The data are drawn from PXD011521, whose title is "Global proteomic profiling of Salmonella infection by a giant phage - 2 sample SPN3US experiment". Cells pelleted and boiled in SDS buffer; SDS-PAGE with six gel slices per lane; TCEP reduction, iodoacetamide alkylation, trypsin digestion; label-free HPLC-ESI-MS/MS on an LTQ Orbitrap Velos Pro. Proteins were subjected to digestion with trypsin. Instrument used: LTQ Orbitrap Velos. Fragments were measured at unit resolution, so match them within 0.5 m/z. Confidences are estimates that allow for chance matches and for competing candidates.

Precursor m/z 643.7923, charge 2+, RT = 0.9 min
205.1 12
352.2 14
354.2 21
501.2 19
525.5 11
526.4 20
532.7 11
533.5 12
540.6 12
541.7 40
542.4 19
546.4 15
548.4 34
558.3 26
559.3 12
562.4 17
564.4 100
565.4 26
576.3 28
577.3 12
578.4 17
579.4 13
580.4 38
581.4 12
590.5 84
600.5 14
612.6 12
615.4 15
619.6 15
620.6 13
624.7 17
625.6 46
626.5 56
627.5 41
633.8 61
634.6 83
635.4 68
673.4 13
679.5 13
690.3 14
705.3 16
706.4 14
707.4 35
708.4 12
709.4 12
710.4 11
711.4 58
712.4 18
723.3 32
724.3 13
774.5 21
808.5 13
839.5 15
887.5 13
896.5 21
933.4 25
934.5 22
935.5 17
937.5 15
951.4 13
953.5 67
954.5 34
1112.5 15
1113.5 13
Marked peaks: none made
Putative peptide: no reliable match
Precursor neutral mass: 1285.570 Da